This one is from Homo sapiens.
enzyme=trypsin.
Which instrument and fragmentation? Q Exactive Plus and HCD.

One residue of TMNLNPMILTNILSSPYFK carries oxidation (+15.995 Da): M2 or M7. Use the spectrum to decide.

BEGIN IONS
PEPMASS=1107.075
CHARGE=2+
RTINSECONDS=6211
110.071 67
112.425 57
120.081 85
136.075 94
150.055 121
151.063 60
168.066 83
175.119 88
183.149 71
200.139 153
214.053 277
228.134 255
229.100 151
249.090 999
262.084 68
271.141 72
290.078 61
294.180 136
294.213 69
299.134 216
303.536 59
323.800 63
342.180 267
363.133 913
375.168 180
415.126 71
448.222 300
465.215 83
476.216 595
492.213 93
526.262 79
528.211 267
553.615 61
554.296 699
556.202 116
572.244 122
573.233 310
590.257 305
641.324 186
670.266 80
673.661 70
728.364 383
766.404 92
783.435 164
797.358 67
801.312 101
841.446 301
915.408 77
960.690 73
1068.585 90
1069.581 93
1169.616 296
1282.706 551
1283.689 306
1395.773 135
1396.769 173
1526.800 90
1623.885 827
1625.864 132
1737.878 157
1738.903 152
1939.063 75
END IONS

The peptide is TM[+15.9949]NLNPMILTNILSSPYFK; the site is M2. A modification at M2 accounts for b2 at 249.090, b3 at 363.133 and y14 at 1623.885, whereas one at M7 does not.

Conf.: 99%
Fragment matches:
y2	294.180
y4	554.296
y5	641.324
y6	728.364
y7	841.446
y9	1068.585
y10	1169.616
y11	1282.706
y12	1395.773
y13	1526.800
y14	1623.885
b2	249.090
b3	363.133
b4	476.216
b5	590.257
b3-64	299.134
b5-64	526.262
b5-18	572.244
b5-17	573.233
b7-17	801.312
b16-18	1738.903
a4	448.222
internal NL-28	200.139
internal NL	228.134
internal PM	229.100
internal M[+15.9949]N	262.084
internal M[+15.9949]NL	375.168
immonium F	120.081
immonium Y	136.075
y9+i	1069.581
y12+i	1396.769